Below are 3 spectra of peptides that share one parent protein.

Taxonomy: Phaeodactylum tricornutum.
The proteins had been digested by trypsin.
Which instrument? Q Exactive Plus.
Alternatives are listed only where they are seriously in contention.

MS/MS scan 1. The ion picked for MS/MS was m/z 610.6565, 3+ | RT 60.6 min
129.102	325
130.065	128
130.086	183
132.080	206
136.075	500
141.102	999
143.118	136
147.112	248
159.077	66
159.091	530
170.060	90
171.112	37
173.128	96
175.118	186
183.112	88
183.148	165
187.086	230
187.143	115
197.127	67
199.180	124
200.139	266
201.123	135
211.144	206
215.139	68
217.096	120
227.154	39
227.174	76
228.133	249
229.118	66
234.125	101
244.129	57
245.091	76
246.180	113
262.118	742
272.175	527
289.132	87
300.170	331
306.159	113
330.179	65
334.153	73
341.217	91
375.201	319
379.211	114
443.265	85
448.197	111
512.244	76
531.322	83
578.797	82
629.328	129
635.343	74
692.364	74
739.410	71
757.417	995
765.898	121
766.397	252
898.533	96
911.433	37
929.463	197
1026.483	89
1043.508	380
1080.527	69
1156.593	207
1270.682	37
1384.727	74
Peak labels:
m/z 147.112: y1
m/z 246.180: y2
m/z 531.322: y4
m/z 757.417: y6
m/z 379.211: y6 2+
m/z 929.463: y8
m/z 1043.508: y9
m/z 1156.593: y10
m/z 578.797: y10 2+
m/z 635.343: y11 2+
m/z 692.364: y12 2+
m/z 765.898: y13 2+
m/z 300.170: b2
m/z 129.102: y1-H2O
m/z 130.086: y1-NH3
m/z 739.410: y6-H2O
m/z 1026.483: y9-NH3
m/z 272.175: a2
m/z 341.217: int NLL
m/z 375.201: int FNL
m/z 448.197: int WFN
m/z 512.244: int PERE
m/z 159.091: imm W
Leading candidate: IWFNLLNGDPEREVK (prob. 98%)

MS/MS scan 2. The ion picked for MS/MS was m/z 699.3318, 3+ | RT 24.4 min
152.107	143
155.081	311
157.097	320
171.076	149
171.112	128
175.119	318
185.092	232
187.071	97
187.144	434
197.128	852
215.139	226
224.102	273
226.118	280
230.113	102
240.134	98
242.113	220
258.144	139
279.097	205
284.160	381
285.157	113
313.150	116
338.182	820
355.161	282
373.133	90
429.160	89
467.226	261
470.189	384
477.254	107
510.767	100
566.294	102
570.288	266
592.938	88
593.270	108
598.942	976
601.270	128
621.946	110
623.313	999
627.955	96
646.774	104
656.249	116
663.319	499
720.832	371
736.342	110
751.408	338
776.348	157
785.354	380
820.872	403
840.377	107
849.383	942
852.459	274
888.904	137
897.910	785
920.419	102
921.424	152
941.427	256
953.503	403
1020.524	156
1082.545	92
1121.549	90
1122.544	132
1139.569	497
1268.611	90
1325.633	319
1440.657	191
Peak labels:
m/z 175.119: y1
m/z 338.182: y2
m/z 467.226: y3
m/z 566.294: y4
m/z 623.313: y5
m/z 751.408: y6
m/z 852.459: y7
m/z 953.503: y8
m/z 477.254: y8 2+
m/z 1082.545: y9
m/z 1139.569: y10
m/z 570.288: y10 2+
m/z 1268.611: y11
m/z 1325.633: y12
m/z 663.319: y12 2+
m/z 1440.657: y13
m/z 720.832: y13 2+
m/z 785.354: y14 2+
m/z 820.872: y15 2+
m/z 849.383: y16 2+
m/z 897.910: y17 2+
m/z 598.942: y17 3+
m/z 941.427: y18 2+
m/z 627.955: y18 3+
m/z 215.139: b2
m/z 1121.549: y10-H2O
m/z 1122.544: y10-NH3
m/z 776.348: y14-H2O 2+
m/z 840.377: y16-H2O 2+
m/z 888.904: y17-H2O 2+
m/z 197.128: b2-H2O
m/z 284.160: b3-H2O
m/z 187.144: a2
m/z 155.081: int PG
m/z 157.097: int GV
m/z 185.092: int SP
m/z 187.071: int GE
m/z 224.102: int SPG-H2O
m/z 226.118: int PGA
m/z 242.113: int SPG
m/z 313.150: int SPGA
m/z 355.161: int PGAE
m/z 373.133: int GAED
m/z 470.189: int PGAED
Leading candidate: LTSPGAEDGEGETTKGVEYR (prob. 99%)

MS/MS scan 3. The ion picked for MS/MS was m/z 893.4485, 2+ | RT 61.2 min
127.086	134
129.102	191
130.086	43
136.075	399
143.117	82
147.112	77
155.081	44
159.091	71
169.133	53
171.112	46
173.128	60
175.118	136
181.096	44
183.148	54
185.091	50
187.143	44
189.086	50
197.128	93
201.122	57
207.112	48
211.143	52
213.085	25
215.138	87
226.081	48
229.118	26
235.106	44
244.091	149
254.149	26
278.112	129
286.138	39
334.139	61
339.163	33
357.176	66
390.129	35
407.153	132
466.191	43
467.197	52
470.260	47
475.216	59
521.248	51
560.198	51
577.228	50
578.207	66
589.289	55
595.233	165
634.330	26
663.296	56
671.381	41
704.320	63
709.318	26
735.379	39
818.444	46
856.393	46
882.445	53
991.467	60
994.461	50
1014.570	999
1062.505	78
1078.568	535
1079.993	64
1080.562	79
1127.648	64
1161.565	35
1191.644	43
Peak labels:
m/z 175.118: y1
m/z 521.248: y4
m/z 634.330: y5
m/z 735.379: y6
m/z 882.445: y7
m/z 1078.568: y9
m/z 1191.644: y10
m/z 189.086: b2
m/z 466.191: b4
m/z 595.233: b5
m/z 671.381: y6-CH4SO
m/z 818.444: y7-CH4SO
m/z 1014.570: y9-CH4SO
m/z 1127.648: y10-CH4SO
m/z 334.139: b3-H2O
m/z 577.228: b5-H2O
m/z 578.207: b5-NH3
m/z 339.163: int NEI-H2O
m/z 357.176: int NEI
m/z 407.153: int YNE
m/z 136.075: imm Y
Leading candidate: STYNEIPVFTIAQM[+15.9949]R (prob. 99%)

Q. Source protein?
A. Uncharacterized protein (PHATR_54197, B5Y5F3).

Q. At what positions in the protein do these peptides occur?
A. IWFNLLNGDPEREVK (141-155), LTSPGAEDGEGETTKGVEYR (156-175), STYNEIPVFTIAQMR (227-241).

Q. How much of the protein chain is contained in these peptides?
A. 50 of 348 residues, which is 14%.